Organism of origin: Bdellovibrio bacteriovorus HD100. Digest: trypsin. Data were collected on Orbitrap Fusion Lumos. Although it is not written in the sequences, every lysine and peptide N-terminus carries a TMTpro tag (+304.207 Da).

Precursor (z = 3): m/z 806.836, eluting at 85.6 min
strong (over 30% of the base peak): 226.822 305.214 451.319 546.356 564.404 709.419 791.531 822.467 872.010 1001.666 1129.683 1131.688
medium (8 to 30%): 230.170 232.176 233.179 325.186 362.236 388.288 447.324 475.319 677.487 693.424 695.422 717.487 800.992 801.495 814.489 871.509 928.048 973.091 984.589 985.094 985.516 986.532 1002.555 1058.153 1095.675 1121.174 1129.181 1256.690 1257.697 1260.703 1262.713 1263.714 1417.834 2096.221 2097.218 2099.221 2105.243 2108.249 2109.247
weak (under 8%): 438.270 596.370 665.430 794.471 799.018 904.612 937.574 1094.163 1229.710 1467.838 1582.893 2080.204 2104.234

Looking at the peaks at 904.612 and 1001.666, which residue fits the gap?
Gap 97.054: proline (P), residue mass 97.053.

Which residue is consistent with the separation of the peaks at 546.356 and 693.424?
The separation is 147.068, consistent with phenylalanine (F) at residue mass 147.068.

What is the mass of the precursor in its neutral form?
2417.486 Da [(m/z − 1.00728) × 3].

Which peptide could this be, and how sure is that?
- GLAFEYKPINLLK, probability 99%

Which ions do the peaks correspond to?
305.214 (tag ion); 325.186 (PIN internal); 362.236 (b1); 438.270 (PINL internal); 447.324 (a2); 451.319 (y1); 475.319 (b2); 546.356 (b3); 564.404 (y2); 596.370 (YK internal); 665.430 (a4); 677.487 (y3); 693.424 (b4); 709.419 (b7^2); 717.487 (y7^2); 791.531 (y4); 794.471 (a5); 799.018 (y8^2); 814.489 (b9^2); 822.467 (b5); 871.509 (b10^2); 872.010 (b10^2+i); 904.612 (y5); 928.048 (b11^2); 984.589 (b12^2); 985.094 (b12^2+i); 1001.666 (y6); 1417.834 (b7)